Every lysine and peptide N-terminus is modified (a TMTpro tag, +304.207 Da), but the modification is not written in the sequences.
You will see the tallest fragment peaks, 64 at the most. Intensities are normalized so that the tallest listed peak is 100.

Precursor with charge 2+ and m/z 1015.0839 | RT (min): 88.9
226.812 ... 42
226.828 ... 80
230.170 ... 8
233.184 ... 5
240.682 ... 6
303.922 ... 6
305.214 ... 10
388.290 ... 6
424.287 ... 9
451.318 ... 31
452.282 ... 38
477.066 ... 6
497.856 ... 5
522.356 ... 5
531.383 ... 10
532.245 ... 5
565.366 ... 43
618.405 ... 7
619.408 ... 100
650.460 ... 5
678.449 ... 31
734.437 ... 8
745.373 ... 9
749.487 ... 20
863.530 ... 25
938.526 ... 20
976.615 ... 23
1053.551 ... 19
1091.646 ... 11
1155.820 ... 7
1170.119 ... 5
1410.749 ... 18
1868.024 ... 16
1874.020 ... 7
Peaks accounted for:
y1 +K	451.318
y2 +A	522.356
y3 +P	619.408
y4 +D	734.437
y6 +GF	938.526
y7 +N[Deamidated]	1053.551
b1 +F	452.282
b2 +L	565.366
b3 +L	678.449
b4 +A	749.487
b5 +N	863.530
b6 +L	976.615
b7 +N[Deamidated]	1091.646
b10 +GFD	1410.749
a1	424.287
a3	650.460
whole tag	305.214
Peptide matches:
1) FLLANLN[Deamidated]GFDPAK | almost certain
PTMs: deamidation on N7 | Chemical formula: C83[13C]14H151N17[15N]4O25 | Monoisotopic mass: 2028.1541 Da | Error: -0.4 ppm | Share of listed intensity explained: 65% | Bonds covered: 11 of 12 | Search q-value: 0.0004 | Order not shown by the fragments: G8-F9

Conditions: Enzymatic digestion was performed using trypsin. Analysis was carried out on Orbitrap Fusion Lumos.